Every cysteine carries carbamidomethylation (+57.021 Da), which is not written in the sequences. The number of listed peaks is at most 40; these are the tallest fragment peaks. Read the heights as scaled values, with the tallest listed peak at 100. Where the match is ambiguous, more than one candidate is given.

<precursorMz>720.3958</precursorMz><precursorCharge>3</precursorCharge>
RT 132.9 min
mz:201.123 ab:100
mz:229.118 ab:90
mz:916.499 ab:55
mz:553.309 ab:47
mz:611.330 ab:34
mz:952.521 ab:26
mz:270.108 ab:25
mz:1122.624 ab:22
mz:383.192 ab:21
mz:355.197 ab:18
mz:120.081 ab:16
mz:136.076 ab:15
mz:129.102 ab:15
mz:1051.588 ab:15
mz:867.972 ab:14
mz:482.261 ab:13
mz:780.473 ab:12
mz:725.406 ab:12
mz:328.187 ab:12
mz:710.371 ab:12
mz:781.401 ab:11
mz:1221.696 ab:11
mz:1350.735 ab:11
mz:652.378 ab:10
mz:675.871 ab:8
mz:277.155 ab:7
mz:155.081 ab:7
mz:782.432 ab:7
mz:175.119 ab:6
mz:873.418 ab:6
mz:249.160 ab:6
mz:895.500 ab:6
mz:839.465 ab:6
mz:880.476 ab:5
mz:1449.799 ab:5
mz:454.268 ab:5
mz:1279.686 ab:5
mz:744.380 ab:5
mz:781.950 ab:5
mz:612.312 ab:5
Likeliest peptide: DIVPGDIVEVAVGDKVPAD[-18.0106]IR
Probability correct: 45%
Next best: DIVPGDIVEVAVGDKVPAD[-18.0106]LR (prob. 45%)
These differ only by I and L, which have the same mass.
Observed mass: 2158.166 Da
Interpreted peaks for the leading candidate: 155.081 is internal PG, 175.119 is y1, 201.123 is a2, 229.118 is b2, 270.108 is internal PGD, 277.155 is y5(2+), 328.187 is b3, 383.192 is internal PGDI, 454.268 is a5, 482.261 is b5, 553.309 is y5, 611.330 is y18(3+), 652.378 is y6, 675.871 is y13(2+), 710.371 is b7, 725.406 is y14(2+), 780.473 is y7, 781.950 is y15(2+), 839.465 is y16(2+), 867.972 is y17(2+), 895.500 is y8, 916.499 is y18(2+), 952.521 is y9, 1051.588 is y10, 1122.624 is y11, 1221.696 is y12, 1350.735 is y13, 1449.799 is y14

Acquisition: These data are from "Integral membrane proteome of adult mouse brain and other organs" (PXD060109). Sample from Mus musculus. Peptides were generated by digestion with trypsin.